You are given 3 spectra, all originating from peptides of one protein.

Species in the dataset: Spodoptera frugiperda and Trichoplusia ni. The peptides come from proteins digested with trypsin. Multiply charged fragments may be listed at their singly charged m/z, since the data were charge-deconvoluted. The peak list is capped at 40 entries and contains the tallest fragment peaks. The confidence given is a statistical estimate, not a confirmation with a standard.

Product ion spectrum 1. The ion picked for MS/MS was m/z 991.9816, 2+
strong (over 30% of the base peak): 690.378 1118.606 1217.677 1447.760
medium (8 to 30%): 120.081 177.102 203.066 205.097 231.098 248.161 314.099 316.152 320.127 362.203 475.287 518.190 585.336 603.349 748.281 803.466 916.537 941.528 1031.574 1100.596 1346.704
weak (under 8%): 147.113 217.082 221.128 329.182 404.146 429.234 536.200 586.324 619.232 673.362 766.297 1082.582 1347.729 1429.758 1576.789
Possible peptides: {"GFDSETEVSDLISQLNTK": "99%"}
Fragment matches: 120.081: imm F, 147.113: y1+, 177.102: a2+, 203.066: DS internal, 205.097: b2+, 217.082: SE internal, 231.098: ET internal, 248.161: y2+, 316.152: EVS internal, 320.127: b3+, 329.182: ISQ internal, 362.203: y3+, 429.234: SDLI internal, 475.287: y4+, 518.190: b5-H2O+, 536.200: b5+, 585.336: y5-H2O+, 586.324: y5-NH3+, 603.349: y5+, 619.232: b6-H2O+, 690.378: y6+, 748.281: b7-H2O+, 766.297: b7+, 803.466: y7+, 916.537: y8+, 1031.574: y9+, 1100.596: y10-H2O+, 1118.606: y10+, 1217.677: y11+, 1346.704: y12+, 1429.758: y13-H2O+, 1447.760: y13+, 1576.789: y14+

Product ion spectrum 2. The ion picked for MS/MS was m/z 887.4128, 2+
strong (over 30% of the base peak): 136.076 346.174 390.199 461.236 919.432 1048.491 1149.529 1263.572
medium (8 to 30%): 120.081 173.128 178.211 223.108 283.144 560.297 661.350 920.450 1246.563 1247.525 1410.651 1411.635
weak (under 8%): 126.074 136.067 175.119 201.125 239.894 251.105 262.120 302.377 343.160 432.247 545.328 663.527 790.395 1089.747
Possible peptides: {"ISYFNTEEETVANEK": "99%"}
Fragment matches: 120.081: imm F, 136.076: imm Y, 173.128: a2+, 201.125: b2+, 223.108: SY-CO internal, 251.105: SY internal, 262.120: FN internal, 346.174: b3-H2O+, 390.199: y3+, 461.236: y4+, 560.297: y5+, 661.350: y6+, 790.395: y7+, 919.432: y8+, 1048.491: y9+, 1149.529: y10+, 1246.563: y11-NH3+, 1263.572: y11+, 1410.651: y12+

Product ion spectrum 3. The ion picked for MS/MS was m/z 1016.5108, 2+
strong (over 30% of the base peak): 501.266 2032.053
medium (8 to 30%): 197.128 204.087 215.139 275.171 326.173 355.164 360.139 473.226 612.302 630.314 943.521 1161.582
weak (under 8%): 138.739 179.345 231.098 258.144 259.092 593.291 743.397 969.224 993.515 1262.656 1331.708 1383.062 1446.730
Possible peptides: {"LTEEIDGLSMSLLEPEQK": "99%"}
Fragment matches: 197.128: b2-H2O+, 215.139: b2+, 231.098: TE internal, 258.144: y2-NH3+, 259.092: EE internal, 275.171: y2+, 326.173: b3-H2O+, 355.164: PEQ internal, 360.139: TEE internal, 473.226: b4+, 501.266: y4+, 612.302: y5-H2O+, 630.314: y5+, 743.397: y6+, 943.521: y8+, 1161.582: y10+, 1331.708: y12+, 1446.730: y13+

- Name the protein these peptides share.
  DNA repair protein RAD50 (LOC113498435, A0A7E5W0S4, Trichoplusia ni).

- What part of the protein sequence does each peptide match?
  ISYFNTEEETVANEK (331-345), GFDSETEVSDLISQLNTK (689-706), LTEEIDGLSMSLLEPEQK (766-783).

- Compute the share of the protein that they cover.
  Covered: 51 of 1304 residues = 4%.